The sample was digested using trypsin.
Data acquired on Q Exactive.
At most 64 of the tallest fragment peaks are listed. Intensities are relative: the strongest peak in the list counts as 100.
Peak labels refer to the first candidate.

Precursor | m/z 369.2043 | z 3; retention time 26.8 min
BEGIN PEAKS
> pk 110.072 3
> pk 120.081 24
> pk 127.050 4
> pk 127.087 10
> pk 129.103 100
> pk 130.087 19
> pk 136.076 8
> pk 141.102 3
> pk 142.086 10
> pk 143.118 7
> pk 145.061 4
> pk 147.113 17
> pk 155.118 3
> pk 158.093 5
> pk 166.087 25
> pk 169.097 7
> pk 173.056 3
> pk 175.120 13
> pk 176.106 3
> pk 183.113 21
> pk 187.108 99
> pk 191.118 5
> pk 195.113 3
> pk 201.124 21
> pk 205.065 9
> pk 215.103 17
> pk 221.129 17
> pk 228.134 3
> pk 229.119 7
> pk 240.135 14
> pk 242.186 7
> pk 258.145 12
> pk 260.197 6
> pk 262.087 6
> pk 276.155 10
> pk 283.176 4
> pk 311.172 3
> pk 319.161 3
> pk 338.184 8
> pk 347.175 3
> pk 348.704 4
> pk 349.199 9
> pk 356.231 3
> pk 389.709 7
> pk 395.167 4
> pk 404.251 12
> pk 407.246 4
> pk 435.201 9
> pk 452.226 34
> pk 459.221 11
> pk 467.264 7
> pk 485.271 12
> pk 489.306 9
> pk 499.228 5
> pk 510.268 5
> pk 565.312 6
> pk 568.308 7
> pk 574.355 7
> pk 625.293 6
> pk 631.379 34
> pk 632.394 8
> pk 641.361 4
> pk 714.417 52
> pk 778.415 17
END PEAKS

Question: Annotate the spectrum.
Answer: [(147.113, "y1"), (276.155, "y2"), (404.251, "y3"), (574.355, "y5"), (631.379, "y6"), (778.415, "y7"), (389.709, "y7^2+"), (229.119, "b2"), (129.103, "y1-18"), (130.087, "y1-17"), (258.145, "y2-18"), (714.417, "y7-64"), (201.124, "a2")]

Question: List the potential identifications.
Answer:
1) LDVM(ox)GGLKEK (confident, 99%)

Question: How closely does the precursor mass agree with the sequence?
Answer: We calculate m/z 369.2022, so the error is +5.6 ppm.

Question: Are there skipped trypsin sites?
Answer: Number missed: 1, directly after K8.

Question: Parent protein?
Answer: Cytoplasmic filament protein A (HMPREF9195_01618, A0AA87TEN0, Treponema medium), residues 65 to 74.